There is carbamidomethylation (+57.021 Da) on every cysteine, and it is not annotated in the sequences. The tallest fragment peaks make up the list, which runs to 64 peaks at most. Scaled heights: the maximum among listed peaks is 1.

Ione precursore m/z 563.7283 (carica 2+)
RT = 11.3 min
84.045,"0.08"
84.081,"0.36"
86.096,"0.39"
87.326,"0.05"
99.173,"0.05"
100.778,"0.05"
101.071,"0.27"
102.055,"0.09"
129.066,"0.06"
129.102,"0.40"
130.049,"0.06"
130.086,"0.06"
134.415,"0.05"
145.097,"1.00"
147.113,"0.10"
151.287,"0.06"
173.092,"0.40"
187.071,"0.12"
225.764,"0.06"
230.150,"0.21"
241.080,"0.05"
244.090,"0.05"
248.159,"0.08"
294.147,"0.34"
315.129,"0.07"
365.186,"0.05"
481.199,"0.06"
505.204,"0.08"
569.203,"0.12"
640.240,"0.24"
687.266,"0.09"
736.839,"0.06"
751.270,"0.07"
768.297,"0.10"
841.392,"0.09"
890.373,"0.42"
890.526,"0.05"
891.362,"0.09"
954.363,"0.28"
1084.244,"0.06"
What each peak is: 147.113 (y(1)+), 294.147 (y(2)+), 569.203 (y(4)+), 640.240 (y(5)+), 768.297 (y(6)+), 954.363 (y(8)+), 173.092 (b(2)+), 129.102 (y(1)-H2O+), 130.086 (y(1)-NH3+), 230.150 (y(2)-CH4SO+), 505.204 (y(4)-CH4SO+), 751.270 (y(6)-NH3+), 145.097 (a(2)+), 129.066 (internal-AG), 187.071 (internal-GE), 315.129 (internal-GEQ), 84.045 (imm. E-H2O), 84.081 (imm. K-NH3), 101.071 (imm. Q), 102.055 (imm. E)
Leading candidate: TAGEQACDM[Oxidation]K
Chance of being right: 0.99
Theoretical neutral mass: 1125.4431 Da | Precursor error: -0.9 ppm | Cleavages seen: 6 of 9 | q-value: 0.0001 | From protein: ADPGK (MEDL_23858, A0A8S3RU46) | Residues: 391-400 | Protein's organism: Mytilus edulis | Residues whose order the peaks leave open: T1-A2, G3-E4, C7-D8

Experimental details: The sample is from Mytilus edulis. Sample details: material: digestive gland mitochondria; extract: phosphoprotein enrichment; treatment: hypoxia-reoxygenation (10 min anoxia, 15 min reoxygenation). The protein sample was treated with trypsin for digestion. The mass spectrometer used for acquisition was Q Exactive.